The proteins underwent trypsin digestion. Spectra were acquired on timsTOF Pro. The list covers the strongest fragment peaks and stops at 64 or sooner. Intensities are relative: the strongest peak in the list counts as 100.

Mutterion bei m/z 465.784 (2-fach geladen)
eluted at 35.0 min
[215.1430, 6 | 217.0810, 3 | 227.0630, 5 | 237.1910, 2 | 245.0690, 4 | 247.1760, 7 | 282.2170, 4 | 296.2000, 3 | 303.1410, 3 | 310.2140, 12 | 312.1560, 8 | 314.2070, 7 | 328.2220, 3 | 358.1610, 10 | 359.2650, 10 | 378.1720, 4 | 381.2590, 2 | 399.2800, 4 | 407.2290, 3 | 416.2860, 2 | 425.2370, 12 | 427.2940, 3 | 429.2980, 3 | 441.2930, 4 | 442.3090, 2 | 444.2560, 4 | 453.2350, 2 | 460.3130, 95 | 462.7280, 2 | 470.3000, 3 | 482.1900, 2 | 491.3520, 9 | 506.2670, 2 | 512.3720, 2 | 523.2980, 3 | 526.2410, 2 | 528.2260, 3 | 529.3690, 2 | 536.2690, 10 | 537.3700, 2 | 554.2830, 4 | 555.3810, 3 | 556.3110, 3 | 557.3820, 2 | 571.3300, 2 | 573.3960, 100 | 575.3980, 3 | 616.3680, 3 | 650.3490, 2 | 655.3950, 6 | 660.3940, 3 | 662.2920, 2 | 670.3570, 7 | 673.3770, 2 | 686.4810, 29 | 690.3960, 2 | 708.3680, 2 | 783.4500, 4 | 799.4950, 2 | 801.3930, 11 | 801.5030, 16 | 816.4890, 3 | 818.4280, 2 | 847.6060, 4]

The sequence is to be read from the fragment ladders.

The precursor, m/z 465.784 with charge state 2+, has neutral mass 929.553 Da.

From the C-terminus, the y series, with water plus one proton (19.018) as its origin:
y 359.2650: +340.2472 = a gap that this step does not resolve
y 460.3130: +101.0480 = T
y 573.3960: +113.0830 = L/I
y 686.4810: +113.0850 = L/I
y 801.5030: +115.0220 = D
Remaining mass between the last y ion and MH+: 129.06 = E

The steps fix EDLLT(340.2472 Da), where a mass stands for residues that they leave open. Mass does not tell L from I, so L stands for either.

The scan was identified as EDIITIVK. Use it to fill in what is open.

340.2472 Da is IVK, whose residues add up to 340.247.
Peptide mass: 929.543 Da (calculated).

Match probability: 0.90
What each peak is: 217.0810 a2 | 227.0630 b2-18 | 310.2140 int. IIT-18 | 314.2070 int. TIV | 328.2220 int. IIT | 358.1610 b3 | 359.2650 y3 | 427.2940 int. ITIV | 453.2350 b4-18 | 460.3130 y4 | 554.2830 b5-18 | 555.3810 y5-18 | 573.3960 y5 | 686.4810 y6 | 801.5030 y7